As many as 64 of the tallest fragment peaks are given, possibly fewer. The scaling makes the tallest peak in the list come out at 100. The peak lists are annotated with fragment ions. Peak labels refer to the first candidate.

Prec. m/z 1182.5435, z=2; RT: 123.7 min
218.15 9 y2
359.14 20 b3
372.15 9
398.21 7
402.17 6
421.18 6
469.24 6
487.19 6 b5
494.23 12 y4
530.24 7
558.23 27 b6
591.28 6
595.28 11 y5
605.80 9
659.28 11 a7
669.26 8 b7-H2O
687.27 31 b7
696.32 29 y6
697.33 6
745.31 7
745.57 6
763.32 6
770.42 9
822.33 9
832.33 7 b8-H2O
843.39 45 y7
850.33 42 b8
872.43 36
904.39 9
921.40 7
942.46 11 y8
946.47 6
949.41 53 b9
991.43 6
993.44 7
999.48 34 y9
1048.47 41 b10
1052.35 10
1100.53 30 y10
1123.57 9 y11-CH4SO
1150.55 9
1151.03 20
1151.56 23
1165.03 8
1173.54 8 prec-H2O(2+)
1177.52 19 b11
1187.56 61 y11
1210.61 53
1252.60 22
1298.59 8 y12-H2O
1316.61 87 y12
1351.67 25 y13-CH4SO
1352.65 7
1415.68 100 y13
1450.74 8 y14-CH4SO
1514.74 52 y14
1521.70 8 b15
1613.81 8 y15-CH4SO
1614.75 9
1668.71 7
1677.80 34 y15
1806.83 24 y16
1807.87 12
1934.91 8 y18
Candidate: WGDAGAEYVVESTGVFTTM(ox)EKA, 98%
Chemical formula: C104H154N24O37S; Precursor error: +4.1 ppm; Cleavages seen: 17 of 21; From protein: Glyceraldehyde-3-phosphate dehydrogenase (GAPDH, P04406); Location: 87-108; Precursor neutral mass: 2363.072 Da; Stretches of unproven order: W1-D3, M19-E20, K21-A22

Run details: The sample derives from Homo sapiens. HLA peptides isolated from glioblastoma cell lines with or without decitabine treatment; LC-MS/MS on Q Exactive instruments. The sample: material: glioblastoma cell line cells. Ion dissociation was performed by HCD.